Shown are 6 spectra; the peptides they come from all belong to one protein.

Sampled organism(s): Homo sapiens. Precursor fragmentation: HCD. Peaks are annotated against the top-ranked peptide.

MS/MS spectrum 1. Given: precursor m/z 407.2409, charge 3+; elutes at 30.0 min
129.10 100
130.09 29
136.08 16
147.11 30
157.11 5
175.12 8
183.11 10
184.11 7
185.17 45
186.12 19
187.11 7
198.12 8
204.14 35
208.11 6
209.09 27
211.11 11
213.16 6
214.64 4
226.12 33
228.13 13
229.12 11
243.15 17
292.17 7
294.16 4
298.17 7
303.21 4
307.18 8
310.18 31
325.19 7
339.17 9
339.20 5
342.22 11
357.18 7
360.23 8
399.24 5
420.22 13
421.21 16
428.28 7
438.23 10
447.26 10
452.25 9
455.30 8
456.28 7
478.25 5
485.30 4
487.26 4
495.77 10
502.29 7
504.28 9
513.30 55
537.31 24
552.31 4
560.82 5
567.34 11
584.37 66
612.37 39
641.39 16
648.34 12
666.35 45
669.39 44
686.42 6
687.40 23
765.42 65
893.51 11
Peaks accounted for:
129.10,y1-H2O
130.09,y1-NH3
136.08,immonium Y
147.11,y1
185.17,a2
211.11,y3-NH3++
213.16,b2
292.17,y2-H2O
310.18,y2
339.17,int. EVQ-H2O
342.22,int. NKV
357.18,int. EVQ
420.22,y3-H2O
421.21,y3-NH3
447.26,y7++
455.30,b4
495.77,y8-NH3++
504.28,y8++
537.31,y4
552.31,y9-NH3++
560.82,y9++
648.34,y5-H2O
666.35,y5
765.42,y6
893.51,y7
Putative peptide: VLNKVEVQYK, 99%

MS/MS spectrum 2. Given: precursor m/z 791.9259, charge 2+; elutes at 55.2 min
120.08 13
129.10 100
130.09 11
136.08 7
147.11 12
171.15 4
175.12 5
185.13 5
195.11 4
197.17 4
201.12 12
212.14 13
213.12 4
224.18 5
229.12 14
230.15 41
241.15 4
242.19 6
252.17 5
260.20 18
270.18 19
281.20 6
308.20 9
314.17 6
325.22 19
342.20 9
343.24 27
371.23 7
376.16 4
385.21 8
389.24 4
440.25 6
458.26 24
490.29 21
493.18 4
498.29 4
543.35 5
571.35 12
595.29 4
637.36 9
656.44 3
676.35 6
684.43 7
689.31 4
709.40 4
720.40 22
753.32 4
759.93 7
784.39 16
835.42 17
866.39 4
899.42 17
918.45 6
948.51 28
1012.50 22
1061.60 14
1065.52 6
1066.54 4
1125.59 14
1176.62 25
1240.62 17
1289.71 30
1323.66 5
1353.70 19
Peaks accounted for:
120.08,immonium F
129.10,y1-H2O
130.09,y1-NH3
147.11,y1
201.12,int. LD-CO
212.14,b2-H2O
213.12,b2-NH3
229.12,int. LD
230.15,b2
242.19,y2-H2O
260.20,y2
325.22,b3-H2O
342.20,int. LDI
343.24,b3
371.23,y3-H2O
376.16,int. LDM(+15.99)
389.24,y3
440.25,b4-H2O
458.26,b4
490.29,y4
543.35,a5
571.35,b5
637.36,y5
656.44,a6
684.43,b6
720.40,y6-CH4SO
759.93,prec-CH4SO++
784.39,y6
835.42,y7-CH4SO
899.42,y7
948.51,y8-CH4SO
1012.50,y8
1061.60,y9-CH4SO
1125.59,y9
1176.62,b10-H2O
1240.62,y10
1289.71,y11-CH4SO
1323.66,b11
1353.70,y11
Putative peptide: TKLDILDM(+15.99)FTEIK, 99%

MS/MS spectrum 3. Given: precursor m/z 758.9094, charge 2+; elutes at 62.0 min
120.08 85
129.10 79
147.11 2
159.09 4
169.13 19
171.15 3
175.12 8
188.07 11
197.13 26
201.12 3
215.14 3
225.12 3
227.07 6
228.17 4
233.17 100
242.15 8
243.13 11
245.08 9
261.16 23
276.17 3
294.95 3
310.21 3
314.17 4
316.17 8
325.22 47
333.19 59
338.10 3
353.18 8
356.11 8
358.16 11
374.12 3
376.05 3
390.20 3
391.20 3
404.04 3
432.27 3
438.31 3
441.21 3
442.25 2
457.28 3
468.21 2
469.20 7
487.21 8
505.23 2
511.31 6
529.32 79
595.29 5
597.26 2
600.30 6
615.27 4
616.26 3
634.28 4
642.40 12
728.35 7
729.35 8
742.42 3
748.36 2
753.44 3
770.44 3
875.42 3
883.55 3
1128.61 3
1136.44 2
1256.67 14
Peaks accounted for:
120.08,immonium F
159.09,immonium W
169.13,int. PV-CO
197.13,int. PV
215.14,int. IE-CO
225.12,int. IE-H2O
227.07,int. ED-H2O
228.17,int. VK
233.17,a2
242.15,int. LQ
243.13,int. IE
245.08,int. ED
261.16,b2
310.21,int. IPV
316.17,y2-NH3
325.22,int. PVK
333.19,y2
356.11,int. EDE-H2O
358.16,int. IED
374.12,int. EDE
390.20,b3
432.27,y3
438.31,int. IPVK
505.23,b4
511.31,y4-H2O
529.32,y4
616.26,b5-H2O
634.28,b5
642.40,y5
729.35,b6-H2O
753.44,y6-NH3
875.42,b7
883.55,y7
1256.67,y10
Putative peptide: FIEDELQIPVKW, 99%

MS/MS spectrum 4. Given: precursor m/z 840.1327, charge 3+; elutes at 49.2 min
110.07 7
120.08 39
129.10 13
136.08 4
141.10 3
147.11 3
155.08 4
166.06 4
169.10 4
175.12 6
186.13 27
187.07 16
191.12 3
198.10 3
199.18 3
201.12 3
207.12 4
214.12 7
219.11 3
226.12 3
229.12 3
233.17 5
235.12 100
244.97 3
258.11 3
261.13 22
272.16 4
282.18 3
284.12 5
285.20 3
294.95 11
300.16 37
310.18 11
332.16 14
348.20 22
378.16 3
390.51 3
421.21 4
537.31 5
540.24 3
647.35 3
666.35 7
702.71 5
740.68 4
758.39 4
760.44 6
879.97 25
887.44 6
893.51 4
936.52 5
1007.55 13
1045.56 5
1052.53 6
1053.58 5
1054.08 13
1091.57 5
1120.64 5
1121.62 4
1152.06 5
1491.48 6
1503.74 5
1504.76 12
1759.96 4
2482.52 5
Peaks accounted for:
110.07,immonium H
129.10,y1-H2O
136.08,immonium Y
147.11,y1
187.07,b2
272.16,a3
282.18,int. IPA
300.16,b3
310.18,y2
348.20,int. IPH
421.21,y3-NH3
537.31,y4
540.24,int. PANQE
647.35,b6
666.35,y5
760.44,b7
879.97,y15++
893.51,y7
936.52,y16++
1007.55,y8
1053.58,y18++
1120.64,y9
Putative peptide: GEIIPHIPANQEVLNKVEVQYK, 99%

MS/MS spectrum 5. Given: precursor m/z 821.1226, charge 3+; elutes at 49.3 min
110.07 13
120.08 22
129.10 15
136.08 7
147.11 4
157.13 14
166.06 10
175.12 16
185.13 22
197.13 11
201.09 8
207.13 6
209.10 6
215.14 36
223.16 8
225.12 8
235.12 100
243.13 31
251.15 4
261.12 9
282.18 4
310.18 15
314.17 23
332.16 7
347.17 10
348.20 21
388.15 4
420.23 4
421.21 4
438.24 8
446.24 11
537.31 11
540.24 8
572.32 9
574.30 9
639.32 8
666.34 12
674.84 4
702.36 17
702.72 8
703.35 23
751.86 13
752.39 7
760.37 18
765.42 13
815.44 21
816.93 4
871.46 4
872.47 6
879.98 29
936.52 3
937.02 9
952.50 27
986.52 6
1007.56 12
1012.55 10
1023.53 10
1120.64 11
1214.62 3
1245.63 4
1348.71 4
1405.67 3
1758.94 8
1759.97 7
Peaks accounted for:
110.07,immonium H
129.10,y1-H2O
136.08,immonium Y
147.11,y1
215.14,a2
225.12,b2-H2O
243.13,b2
282.18,int. IPA
310.18,y2
348.20,int. IPH
420.23,y3-H2O
421.21,y3-NH3
438.24,y3
537.31,y4
540.24,int. PANQE
572.32,b5-H2O
666.34,y5
702.72,y18+++
765.42,y6
815.44,prec-NH3+++
871.46,y15-NH3++
879.98,y15++
936.52,y16++
1007.56,y8
1012.55,b18++
1120.64,y9
1758.94,y15
Putative peptide: EIIPHIPANQEVLNKVEVQYK, 99%

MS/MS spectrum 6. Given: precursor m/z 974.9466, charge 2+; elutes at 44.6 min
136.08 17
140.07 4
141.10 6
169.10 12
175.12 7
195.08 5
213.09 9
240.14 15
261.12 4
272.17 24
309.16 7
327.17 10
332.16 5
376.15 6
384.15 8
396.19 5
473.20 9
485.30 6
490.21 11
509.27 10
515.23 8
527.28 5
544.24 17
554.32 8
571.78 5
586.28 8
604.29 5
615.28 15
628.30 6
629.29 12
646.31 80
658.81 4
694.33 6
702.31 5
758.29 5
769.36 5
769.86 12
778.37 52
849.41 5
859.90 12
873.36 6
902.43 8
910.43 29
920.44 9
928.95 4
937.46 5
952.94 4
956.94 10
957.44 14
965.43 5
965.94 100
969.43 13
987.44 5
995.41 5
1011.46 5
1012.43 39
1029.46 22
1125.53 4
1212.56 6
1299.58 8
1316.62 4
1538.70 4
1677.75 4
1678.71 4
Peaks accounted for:
136.08,immonium Y
141.10,int. PA-CO
169.10,int. PA
175.12,y1
213.09,b2-H2O
240.14,int. PAA
261.12,int. YP
272.17,y2
327.17,int. PAAS
332.16,int. YPA
376.15,b3-H2O
473.20,b4-H2O
485.30,y4
515.23,y9++
527.28,int. PAASSL
544.24,b5-H2O
571.78,y10++
628.30,y5-NH3
658.81,y12++
694.33,y13++
702.31,b7-H2O
769.36,y15-H2O++
769.86,y15-NH3++
778.37,y15++
859.90,y16++
902.43,b9-H2O
910.43,y17++
920.44,b9
965.94,prec-H2O++
1011.46,y9-H2O
1012.43,y9-NH3
1029.46,y9
1212.56,y11-NH3
1299.58,y12-NH3
1538.70,y15-NH3
Putative peptide: ETYPAASSLPN(+0.98)GDC(+57.02)GRPR, 99%

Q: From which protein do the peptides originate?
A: Adenylosuccinate synthetase isozyme 2 (ADSS2, P30520).

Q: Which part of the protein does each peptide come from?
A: ETYPAASSLPNGDCGRPR (5-22), TKLDILDMFTEIK (361-373), GEIIPHIPANQEVLNKVEVQYK (382-403), EIIPHIPANQEVLNKVEVQYK (383-403), VLNKVEVQYK (394-403), FIEDELQIPVKW (431-442).

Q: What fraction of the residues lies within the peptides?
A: Covered: 65 of 456 residues = 14%.